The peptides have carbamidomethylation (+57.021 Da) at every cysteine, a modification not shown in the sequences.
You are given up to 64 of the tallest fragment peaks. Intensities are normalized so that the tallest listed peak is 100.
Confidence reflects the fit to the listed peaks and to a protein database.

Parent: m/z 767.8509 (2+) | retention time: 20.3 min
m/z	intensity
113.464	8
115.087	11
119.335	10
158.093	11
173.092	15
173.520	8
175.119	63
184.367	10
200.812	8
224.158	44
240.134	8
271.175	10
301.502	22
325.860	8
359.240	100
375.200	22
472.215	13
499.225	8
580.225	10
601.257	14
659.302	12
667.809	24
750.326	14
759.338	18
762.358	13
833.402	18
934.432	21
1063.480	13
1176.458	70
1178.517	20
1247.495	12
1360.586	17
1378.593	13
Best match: AERDETACQDALR (near certain, 99%)
Elemental formula: C59H99N21O25S; Calculated monoisotopic mass: 1533.6842 Da; Bonds covered: 8 of 12; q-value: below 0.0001
Matched peaks: {"158.093": "y1-NH3", "173.092": "a2", "175.119": "y1", "271.175": "y2-NH3", "359.240": "y3", "472.215": "b4", "580.225": "b10-NH3²⁺", "601.257": "b5", "659.302": "y11-NH3²⁺", "667.809": "y11²⁺", "759.338": "parent-NH3²⁺", "762.358": "y6", "934.432": "y8", "1063.480": "y9", "1176.458": "b10", "1178.517": "y10", "1247.495": "b11", "1360.586": "b12"}

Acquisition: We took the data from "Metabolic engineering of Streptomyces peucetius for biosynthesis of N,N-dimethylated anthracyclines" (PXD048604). The analysed material came from Streptomyces peucetius subsp. caesius. enzyme=trypsin. MS/MS on Q Exactive HF, fragmentation by HCD.